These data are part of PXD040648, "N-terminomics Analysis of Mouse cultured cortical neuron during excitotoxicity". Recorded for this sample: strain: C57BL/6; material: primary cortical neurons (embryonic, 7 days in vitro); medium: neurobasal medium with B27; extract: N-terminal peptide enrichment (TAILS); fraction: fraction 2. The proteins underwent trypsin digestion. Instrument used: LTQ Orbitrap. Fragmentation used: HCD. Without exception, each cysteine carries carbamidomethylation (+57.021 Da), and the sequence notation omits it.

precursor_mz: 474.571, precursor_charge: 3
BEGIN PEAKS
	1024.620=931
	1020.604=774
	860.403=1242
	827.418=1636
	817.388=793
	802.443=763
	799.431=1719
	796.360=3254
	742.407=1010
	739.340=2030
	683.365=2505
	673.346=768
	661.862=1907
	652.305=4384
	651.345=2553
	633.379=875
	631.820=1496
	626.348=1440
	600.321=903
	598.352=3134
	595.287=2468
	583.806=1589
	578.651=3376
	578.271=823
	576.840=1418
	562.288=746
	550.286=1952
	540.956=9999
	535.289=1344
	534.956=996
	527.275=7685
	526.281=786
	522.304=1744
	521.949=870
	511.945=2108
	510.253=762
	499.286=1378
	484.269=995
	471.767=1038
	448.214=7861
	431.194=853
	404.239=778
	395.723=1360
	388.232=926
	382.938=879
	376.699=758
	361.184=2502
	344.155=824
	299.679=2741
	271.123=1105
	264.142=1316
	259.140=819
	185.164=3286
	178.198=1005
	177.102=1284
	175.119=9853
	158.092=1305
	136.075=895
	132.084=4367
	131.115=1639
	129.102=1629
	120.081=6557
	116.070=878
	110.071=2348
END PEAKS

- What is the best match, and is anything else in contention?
  (+28.03)-MRGPGVGSGFSGER
Estimated confidence: 90%
Close rivals: -

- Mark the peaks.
  imm F: 120.081
a_1+: 132.084
y_1-NH3+: 158.092
y_1+: 175.119
b_5++: 264.142
y_3-NH3+: 344.155
y_3+: 361.184
b_8-H2O++: 376.699
y_4-NH3+: 431.194
y_4+: 448.214
a_5+: 499.286
b_5-NH3+: 510.253
b_5+: 527.275
y_5+: 595.287
a_6+: 598.352
b_6+: 626.348
y_13++: 631.820
y_6+: 652.305
b_7+: 683.365
y_7+: 739.340
y_8+: 796.360
a_9+: 799.431
b_9+: 827.418

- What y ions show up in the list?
  y1, y3, y4, y5, y6, y7, y8 and y13.

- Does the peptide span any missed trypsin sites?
  The chain stayed uncut after R2, which makes 1.

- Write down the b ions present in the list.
  b5, b6, b7 and b9.